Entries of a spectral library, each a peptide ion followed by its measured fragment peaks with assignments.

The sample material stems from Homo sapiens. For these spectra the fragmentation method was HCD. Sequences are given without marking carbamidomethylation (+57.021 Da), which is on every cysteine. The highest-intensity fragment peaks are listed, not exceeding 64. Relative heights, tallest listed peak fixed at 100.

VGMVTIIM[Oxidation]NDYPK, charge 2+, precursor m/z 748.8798
120.447 | 2%
147.113 | 3% [y1]
154.770 | 2%
164.998 | 3%
166.207 | 3%
189.072 | 3%
203.121 | 3%
215.140 | 3% [internal-TI]
226.156 | 3% [y2-H2O]
241.109 | 3%
243.117 | 7%
244.166 | 54% [y2]
245.854 | 3%
270.339 | 3%
286.104 | 5%
288.138 | 71% [b3]
294.952 | 4%
327.003 | 3%
345.214 | 4%
348.678 | 4%
359.212 | 38% [a4]
371.176 | 8%
379.362 | 4%
387.208 | 30% [b4]
389.184 | 6% [internal-GMVT]
407.230 | 18% [y3]
421.749 | 3%
470.185 | 4%
470.245 | 18% [b5-H2O]
473.478 | 4%
484.260 | 8%
488.255 | 7% [b5]
502.267 | 5%
573.344 | 4% [a6]
577.176 | 5%
583.326 | 35% [b6-H2O]
597.343 | 5%
601.339 | 15% [b6]
605.316 | 7% [y10(2+)]
635.263 | 5%
636.300 | 17% [y5]
639.799 | 4%
696.406 | 4% [b7-H2O]
700.210 | 5%
700.344 | 5%
739.872 | 5% [precursor-H2O(2+)]
740.375 | 22%
740.891 | 5%
783.336 | 46% [y6]
896.421 | 74% [y7]
1009.502 | 41% [y8]
1046.551 | 8% [y9-CH4SO]
1047.541 | 6%
1110.550 | 96% [y9]
1111.552 | 100% [y9 isotope]
1195.516 | 5%
1209.617 | 20% [y10]
1235.660 | 5%
1253.577 | 7%
1345.800 | 5%
Confidence: 99%

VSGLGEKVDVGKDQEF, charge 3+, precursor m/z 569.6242
103.366 | 4%
120.080 | 7% [immonium F]
129.102 | 28%
143.117 | 14%
159.112 | 32% [a2]
166.086 | 17% [y1]
187.106 | 30% [b2]
187.143 | 45%
198.007 | 4%
215.138 | 9%
226.118 | 14% [b3-H2O]
230.113 | 8%
244.128 | 10% [b3]
263.139 | 5%
277.118 | 6% [y2-H2O]
325.436 | 4%
329.219 | 9%
397.213 | 5%
418.487 | 3%
429.729 | 16%
444.205 | 8%
461.226 | 17%
461.728 | 100%
547.257 | 5%
560.647 | 4%
582.785 | 6% [y10(2+)]
657.322 | 7%
657.827 | 9%
675.822 | 19% [y12(2+)]
678.330 | 9%
721.854 | 13%
723.329 | 11% [y6]
726.320 | 4%
734.268 | 6%
737.887 | 5%
751.869 | 6% [y14-H2O(2+)]
752.822 | 5%
754.020 | 4%
760.879 | 41% [y14(2+)]
770.449 | 5% [b8]
772.450 | 6%
786.392 | 10%
795.380 | 10% [y15-H2O(2+)]
796.372 | 9%
798.432 | 7%
804.397 | 77% [y15(2+)]
822.394 | 9% [y7]
825.383 | 6%
857.436 | 9%
858.447 | 23%
885.456 | 10% [b9]
908.457 | 7%
921.450 | 11%
922.446 | 38%
937.418 | 19% [y8]
955.844 | 5%
1036.495 | 14% [y9]
1109.573 | 5%
1164.560 | 11%
1185.596 | 6%
1218.714 | 7%
1226.853 | 6%
Confidence: 99%